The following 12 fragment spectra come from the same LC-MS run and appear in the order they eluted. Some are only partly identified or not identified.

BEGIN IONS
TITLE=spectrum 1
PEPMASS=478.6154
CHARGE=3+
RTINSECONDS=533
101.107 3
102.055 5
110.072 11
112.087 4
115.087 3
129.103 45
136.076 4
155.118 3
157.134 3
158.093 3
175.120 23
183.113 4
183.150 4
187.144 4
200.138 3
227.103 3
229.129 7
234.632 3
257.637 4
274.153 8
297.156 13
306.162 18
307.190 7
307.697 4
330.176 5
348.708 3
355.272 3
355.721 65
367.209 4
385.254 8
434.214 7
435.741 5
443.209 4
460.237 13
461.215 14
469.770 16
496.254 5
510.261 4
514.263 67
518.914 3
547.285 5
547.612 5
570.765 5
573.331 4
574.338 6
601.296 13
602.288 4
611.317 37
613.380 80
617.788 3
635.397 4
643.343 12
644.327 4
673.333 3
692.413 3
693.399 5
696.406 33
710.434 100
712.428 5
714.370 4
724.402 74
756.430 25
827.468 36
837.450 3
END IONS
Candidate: ERVEPLPPVRGKG
Confidence in the match: very likely, 90%
Other candidates: none close
Modified residues: none; Explained intensity: 59%; Bonds covered: 4 of 12; Neutral mass: 1432.824 Da; Order taken from the database: E1-E4, P8-G13
Identified fragments: 613.380: y6, 307.190: y6++, 710.434: y7, 355.721: y7++, 514.263: b4, 257.637: b4++, 611.317: b5, 306.162: b5++, 724.402: b6, 367.209: b3-H2O, 496.254: b4-H2O, 297.156: b5-H2O++, 102.055: a1, 696.406: a6, 227.103: int EP, 635.397: int PPVRGK, 101.107: immonium K, 112.087: immonium R-NH3

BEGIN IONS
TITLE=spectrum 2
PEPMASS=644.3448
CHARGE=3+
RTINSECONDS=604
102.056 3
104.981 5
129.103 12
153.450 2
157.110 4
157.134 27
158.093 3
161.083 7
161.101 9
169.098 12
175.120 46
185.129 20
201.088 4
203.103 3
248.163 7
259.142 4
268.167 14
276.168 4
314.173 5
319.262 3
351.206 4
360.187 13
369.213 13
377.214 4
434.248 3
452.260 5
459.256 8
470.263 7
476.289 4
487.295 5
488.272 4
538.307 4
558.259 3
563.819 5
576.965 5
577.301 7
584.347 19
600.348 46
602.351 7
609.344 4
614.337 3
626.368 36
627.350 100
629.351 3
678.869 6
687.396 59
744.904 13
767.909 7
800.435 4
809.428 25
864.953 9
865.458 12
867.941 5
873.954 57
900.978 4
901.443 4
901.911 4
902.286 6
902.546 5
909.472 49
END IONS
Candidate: LAEEDPTIRVSKNTETK
Confidence in the match: very likely, 90%
Other candidates: none close
Modified residues: none; Explained intensity: 39%; Bonds covered: 6 of 16; Neutral mass: 1930.013 Da; Order taken from the database: P6-E15, T16-K17
Identified fragments: 248.163: y2, 687.396: y12++, 744.904: y13++, 809.428: y14++, 873.954: y15++, 909.472: y16++, 185.129: b2, 314.173: b3, 129.103: y1-H2O, 800.435: y14-H2O++, 864.953: y15-H2O++, 157.134: a2, 102.056: immonium E, 865.458: y15-H2O++ isotope

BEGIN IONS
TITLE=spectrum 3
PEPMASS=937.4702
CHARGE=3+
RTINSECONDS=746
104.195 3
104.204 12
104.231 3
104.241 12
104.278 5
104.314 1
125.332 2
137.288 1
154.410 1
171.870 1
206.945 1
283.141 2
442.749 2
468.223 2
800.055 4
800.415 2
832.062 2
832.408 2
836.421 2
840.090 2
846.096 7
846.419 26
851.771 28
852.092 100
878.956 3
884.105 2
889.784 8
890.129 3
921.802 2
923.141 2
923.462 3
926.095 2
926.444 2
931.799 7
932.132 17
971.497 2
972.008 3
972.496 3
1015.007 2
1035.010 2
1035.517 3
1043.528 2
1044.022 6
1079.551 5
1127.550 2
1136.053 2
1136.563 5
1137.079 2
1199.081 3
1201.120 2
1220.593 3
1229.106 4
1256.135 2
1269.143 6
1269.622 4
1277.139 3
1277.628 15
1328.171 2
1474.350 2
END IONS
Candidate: SGIPGQNAGSGQGSGGPGFTGRAPVNRGGGR
Confidence in the match: toss-up, 60%
Other candidates: none close
Neutral mass: 2809.389 Da
Identified fragments: 878.956: y19++, 971.497: y21++, 1015.007: y22++, 1043.528: y23++, 1136.053: y25++, 1277.139: y28++, 926.444: b11, 1035.010: y23-NH3++, 1127.550: y25-NH3++, 931.799: precursor-NH3+++, 932.132: precursor-NH3+++ isotope, 972.008: y21++ isotope, 1035.517: y23-NH3++ isotope

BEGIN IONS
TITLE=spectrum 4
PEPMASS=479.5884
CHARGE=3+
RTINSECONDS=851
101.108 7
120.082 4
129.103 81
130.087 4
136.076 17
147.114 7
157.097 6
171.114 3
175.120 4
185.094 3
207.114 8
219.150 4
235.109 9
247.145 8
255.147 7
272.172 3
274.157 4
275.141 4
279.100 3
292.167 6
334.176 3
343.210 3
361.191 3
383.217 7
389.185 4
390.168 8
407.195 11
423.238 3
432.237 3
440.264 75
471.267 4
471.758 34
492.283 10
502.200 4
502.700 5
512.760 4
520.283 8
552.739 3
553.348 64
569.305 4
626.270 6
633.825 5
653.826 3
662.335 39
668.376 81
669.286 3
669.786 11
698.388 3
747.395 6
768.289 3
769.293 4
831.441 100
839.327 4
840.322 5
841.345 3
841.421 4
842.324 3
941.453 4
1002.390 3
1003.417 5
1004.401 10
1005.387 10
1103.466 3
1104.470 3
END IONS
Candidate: IGEIWRSPDHAR
Confidence in the match: very likely, 90%
Other candidates: none close
Modified residues: none; Explained intensity: 9%; Bonds covered: 6 of 11; Neutral mass: 1435.743 Da; Order taken from the database: W5-D9, H10-A11
Identified fragments: 175.120: y1, 383.217: y3, 512.760: y8++, 569.305: y9++, 633.825: y10++, 662.335: y11++, 171.114: b2, 653.826: y11-NH3++

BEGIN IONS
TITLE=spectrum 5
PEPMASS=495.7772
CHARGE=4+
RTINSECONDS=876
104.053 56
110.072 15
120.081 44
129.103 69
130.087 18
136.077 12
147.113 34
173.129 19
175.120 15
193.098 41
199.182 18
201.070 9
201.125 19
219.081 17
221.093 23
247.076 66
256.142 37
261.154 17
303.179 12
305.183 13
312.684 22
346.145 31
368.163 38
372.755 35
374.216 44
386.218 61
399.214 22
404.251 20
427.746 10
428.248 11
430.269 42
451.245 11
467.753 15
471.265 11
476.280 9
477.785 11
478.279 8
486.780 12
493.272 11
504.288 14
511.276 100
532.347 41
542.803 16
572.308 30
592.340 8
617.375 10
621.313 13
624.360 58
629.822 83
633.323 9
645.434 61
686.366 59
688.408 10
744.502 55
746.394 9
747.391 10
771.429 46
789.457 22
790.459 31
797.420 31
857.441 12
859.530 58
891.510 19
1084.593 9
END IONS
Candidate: VKERLSELEVPSHETVK
Confidence in the match: very likely, 90%
Other candidates: none close
Modified residues: none; Explained intensity: 13%; Bonds covered: 5 of 16; Neutral mass: 1979.080 Da; Order taken from the database: V1-L8, P11-H13, E14-V16
Identified fragments: 147.113: y1, 476.280: y4, 797.420: y7, 399.214: y7++, 478.279: b8++, 1084.593: b9, 542.803: b9++, 592.340: b10++, 129.103: y1-H2O, 130.087: y1-NH3, 110.072: immonium H
Probably co-isolated: MDVLKVSAK (2+, m/z 495.79): 247.076: b2, 305.183: y3, 346.145: b3, 404.251: y4, 532.347: y5, 645.434: y6, 744.502: y7, 859.530: y8

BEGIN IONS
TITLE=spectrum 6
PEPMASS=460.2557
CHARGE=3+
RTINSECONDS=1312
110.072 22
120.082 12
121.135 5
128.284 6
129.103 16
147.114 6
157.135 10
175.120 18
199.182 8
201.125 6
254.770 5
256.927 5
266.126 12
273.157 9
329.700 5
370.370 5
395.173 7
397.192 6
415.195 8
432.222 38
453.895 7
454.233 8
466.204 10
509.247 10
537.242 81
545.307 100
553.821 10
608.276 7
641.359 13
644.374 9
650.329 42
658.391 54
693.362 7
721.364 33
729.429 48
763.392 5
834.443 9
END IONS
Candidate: HQEAAIALLQER
Confidence in the match: near certain, 99%
Other candidates: none close
Modified residues: none; Explained intensity: 78%; Bonds covered: 9 of 11; Neutral mass: 1377.745 Da; Order taken from the database: H1-Q2, Q10-E11
Identified fragments: 175.120: y1, 432.222: y3, 545.307: y4, 273.157: y4++, 658.391: y5, 329.700: y5++, 729.429: y6, 266.126: b2, 395.173: b3, 466.204: b4, 537.242: b5, 650.329: b6, 721.364: b7, 834.443: b8, 415.195: y3-NH3, 641.359: y5-NH3, 509.247: a5, 110.072: immonium H

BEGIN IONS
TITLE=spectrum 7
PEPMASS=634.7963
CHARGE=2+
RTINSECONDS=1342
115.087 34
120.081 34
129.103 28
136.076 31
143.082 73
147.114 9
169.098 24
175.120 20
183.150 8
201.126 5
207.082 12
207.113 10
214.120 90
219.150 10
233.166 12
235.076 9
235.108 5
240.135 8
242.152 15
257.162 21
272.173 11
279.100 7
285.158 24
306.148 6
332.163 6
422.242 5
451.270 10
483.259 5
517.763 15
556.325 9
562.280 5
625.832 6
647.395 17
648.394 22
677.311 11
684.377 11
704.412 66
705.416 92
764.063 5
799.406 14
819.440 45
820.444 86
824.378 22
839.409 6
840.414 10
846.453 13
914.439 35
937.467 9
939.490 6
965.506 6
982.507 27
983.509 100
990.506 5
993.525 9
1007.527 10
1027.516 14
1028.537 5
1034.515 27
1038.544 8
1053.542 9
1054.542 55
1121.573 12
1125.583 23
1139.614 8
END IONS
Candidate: M(ox)SPLFDQMQR
Confidence in the match: very likely, 90%
Other candidates: none close
Modified residues: oxidation on M1; Explained intensity: 12%; Bonds covered: 6 of 9; Neutral mass: 1267.578 Da; Order taken from the database: M1-S2, Q7-Q9
Identified fragments: 175.120: y1, 562.280: y4, 677.311: y5, 824.378: y6, 937.467: y7, 1034.515: y8, 517.763: y8++, 235.076: b2, 207.082: a2, 120.081: immonium F
Probably co-isolated: AAAAYDGPVYLR (2+, m/z 633.83): 143.082: b2, 214.120: b3, 285.158: b4, 451.270: y3, 647.395: y5, 704.412: y6, 819.440: y7, 982.507: y8, 1053.542: y9

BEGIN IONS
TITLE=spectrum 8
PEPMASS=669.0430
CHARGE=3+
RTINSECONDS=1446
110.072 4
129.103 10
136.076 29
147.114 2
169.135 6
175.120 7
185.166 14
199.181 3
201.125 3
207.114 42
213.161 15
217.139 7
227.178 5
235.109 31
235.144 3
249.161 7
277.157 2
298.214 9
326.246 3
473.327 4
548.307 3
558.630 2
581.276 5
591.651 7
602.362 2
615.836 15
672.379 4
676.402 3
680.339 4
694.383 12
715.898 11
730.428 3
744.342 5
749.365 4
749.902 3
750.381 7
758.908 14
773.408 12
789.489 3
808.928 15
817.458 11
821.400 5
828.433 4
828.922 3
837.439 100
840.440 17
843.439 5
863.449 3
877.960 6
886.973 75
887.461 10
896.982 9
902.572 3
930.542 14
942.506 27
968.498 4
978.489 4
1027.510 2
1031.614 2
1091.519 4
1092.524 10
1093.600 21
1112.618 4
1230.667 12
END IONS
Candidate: VLLYEGGNQELLKTAQTK
Confidence in the match: near certain, 99%
Other candidates: none close
Modified residues: none; Explained intensity: 21%; Bonds covered: 10 of 17; Neutral mass: 2004.107 Da; Order taken from the database: V1-L2, G6-Q9, T14-T17
Identified fragments: 147.114: y1, 548.307: y5, 676.402: y6, 789.489: y7, 902.572: y8, 1031.614: y9, 694.383: y13++, 758.908: y14++, 840.440: y15++, 896.982: y16++, 213.161: b2, 326.246: b3, 129.103: y1-H2O, 749.902: y14-H2O++, 828.433: b8-H2O, 185.166: a2, 136.076: immonium Y
Probably co-isolated: AYVGADSLHYLSQEGLKR (3+, m/z 669.69): 175.120: y1, 235.109: b2, 602.362: y5, 730.428: y6, 817.458: y7, 930.542: y8, 1093.600: y9, 1230.667: y10

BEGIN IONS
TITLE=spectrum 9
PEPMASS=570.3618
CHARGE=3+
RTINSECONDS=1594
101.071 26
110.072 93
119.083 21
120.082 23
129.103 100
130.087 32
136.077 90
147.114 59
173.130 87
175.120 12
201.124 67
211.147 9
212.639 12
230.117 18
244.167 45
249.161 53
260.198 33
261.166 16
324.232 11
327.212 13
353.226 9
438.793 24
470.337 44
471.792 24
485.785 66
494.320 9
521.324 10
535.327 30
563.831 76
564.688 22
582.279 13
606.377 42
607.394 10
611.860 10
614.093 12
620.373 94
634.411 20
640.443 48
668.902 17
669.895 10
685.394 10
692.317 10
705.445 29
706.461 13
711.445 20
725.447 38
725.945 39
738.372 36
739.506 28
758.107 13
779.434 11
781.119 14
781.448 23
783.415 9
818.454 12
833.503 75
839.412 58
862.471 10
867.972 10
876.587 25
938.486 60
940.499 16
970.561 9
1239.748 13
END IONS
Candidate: RLGPPLAQHVGIPLLK
Confidence in the match: near certain, 99%
Other candidates: none close
Modified residues: none; Explained intensity: 57%; Bonds covered: 13 of 15; Neutral mass: 1708.064 Da; Order taken from the database: R1-G3
Identified fragments: 147.114: y1, 260.198: y2, 470.337: y4, 640.443: y6, 739.506: y7, 876.587: y8, 438.793: y8++, 327.212: b3, 212.639: b4++, 521.324: b5, 261.166: b5++, 634.411: b6, 705.445: b7, 353.226: b7++, 833.503: b8, 970.561: b9, 485.785: b9++, 535.327: b10++, 563.831: b11++, 1239.748: b12, 620.373: b12++, 668.902: b13++, 725.447: b14++, 129.103: y1-H2O, 130.087: y1-NH3, 611.860: b12-NH3++, 564.688: precursor-NH3+++, 211.147: int PL, 324.232: int IPL, 101.071: immonium Q, 110.072: immonium H, 725.945: b14++ isotope

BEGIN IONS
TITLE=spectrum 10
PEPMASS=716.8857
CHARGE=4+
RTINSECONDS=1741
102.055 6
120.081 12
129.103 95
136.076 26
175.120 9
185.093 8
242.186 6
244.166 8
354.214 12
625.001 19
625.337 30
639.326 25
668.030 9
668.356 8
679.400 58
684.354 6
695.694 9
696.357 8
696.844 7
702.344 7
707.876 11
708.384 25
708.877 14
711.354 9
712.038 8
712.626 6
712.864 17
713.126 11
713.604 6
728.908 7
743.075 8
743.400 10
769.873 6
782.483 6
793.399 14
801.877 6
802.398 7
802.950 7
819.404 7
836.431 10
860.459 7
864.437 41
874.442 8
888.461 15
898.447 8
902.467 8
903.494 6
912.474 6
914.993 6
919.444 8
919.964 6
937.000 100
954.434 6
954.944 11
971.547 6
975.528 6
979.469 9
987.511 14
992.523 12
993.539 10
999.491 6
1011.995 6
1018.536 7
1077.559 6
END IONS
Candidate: ARGPEGAPGAKPGDFAALVAEREELLSR
Confidence in the match: very likely, 90%
Other candidates: none close
Modified residues: none; Explained intensity: 33%; Bonds covered: 6 of 27; Neutral mass: 2863.514 Da; Order taken from the database: A1-A7, P8-G9, P12-F15, A16-S27
Identified fragments: 175.120: y1, 728.908: y13++, 937.000: y17++, 625.001: y17+++, 639.326: b7, 793.399: b9, 864.437: b10, 992.523: b11, 712.626: precursor-NH3++++, 354.214: int PGAK, 102.055: immonium E, 120.081: immonium F, 625.337: y17+++ isotope

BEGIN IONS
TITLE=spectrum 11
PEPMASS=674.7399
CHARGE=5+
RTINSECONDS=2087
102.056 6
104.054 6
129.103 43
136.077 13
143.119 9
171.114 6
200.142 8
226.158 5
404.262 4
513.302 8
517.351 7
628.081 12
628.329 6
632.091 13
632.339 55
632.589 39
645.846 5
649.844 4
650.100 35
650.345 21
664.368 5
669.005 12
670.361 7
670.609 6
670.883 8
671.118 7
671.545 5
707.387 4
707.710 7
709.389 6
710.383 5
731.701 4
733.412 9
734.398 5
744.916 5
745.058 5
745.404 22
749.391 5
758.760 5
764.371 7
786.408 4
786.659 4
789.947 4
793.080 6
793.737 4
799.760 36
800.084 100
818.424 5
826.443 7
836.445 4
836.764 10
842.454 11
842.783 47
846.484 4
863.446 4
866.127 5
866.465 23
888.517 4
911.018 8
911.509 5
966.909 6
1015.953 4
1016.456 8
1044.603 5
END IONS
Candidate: TQGRGTYVMMFDHYEDVPKNIAEGIITKR
Confidence in the match: toss-up, 60%
Other candidates: none close
Neutral mass: 3368.663 Da
Identified fragments: 404.262: y3, 517.351: y4, 764.371: b7, 863.446: b8, 1015.953: b17++, 102.056: immonium E, 104.054: immonium M, 136.077: immonium Y, 1016.456: b17++ isotope

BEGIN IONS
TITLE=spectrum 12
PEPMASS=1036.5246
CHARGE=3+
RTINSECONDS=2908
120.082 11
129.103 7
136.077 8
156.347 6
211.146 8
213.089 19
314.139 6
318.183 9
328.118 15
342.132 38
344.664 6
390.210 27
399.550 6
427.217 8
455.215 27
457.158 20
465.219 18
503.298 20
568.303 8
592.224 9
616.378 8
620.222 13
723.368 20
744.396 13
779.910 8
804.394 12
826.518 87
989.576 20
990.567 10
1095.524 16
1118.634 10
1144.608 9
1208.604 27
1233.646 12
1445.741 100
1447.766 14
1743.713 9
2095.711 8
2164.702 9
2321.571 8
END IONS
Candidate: GLFM(ox)PIEYQLPDELPDDEYPLLLGTGR
Confidence in the match: near certain, 99%
Other candidates: none close
Modified residues: oxidation on M4; Explained intensity: 81%; Bonds covered: 14 of 26; Neutral mass: 3106.552 Da; Order taken from the database: G1-F3, P5-E7, Y8-Q9, P11-E13, P15-D16, P20-L21, G24-R27
Identified fragments: 390.210: y4, 503.298: y5, 616.378: y6, 826.518: y8, 989.576: y9, 1118.634: y10, 1233.646: y11, 1445.741: y13, 723.368: y13++, 779.910: y14++, 318.183: b3, 465.219: b4, 804.394: b7, 1095.524: b9, 1208.604: b10, 1144.608: b10-CH4SO, 211.146: int PI, 213.089: int PD, 342.132: int PDE, 455.215: int LPDE, 457.158: int PDDE, 620.222: int PDDEY, 744.396: int PIEYQL, 120.082: immonium F, 136.077: immonium Y

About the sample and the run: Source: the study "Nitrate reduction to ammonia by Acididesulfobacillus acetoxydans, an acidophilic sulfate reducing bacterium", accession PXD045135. Source species: Acididesulfobacillus acetoxydans. Experimental condition: strain: DSM 29876; material: cells; medium: anoxic basal medium with glycerol and yeast extract; time: mid-exponential phase; treatment: sulfate as electron acceptor (20 mM sulfate). Proteolysis: trypsin. Instrument: Orbitrap Exploris 480, HCD.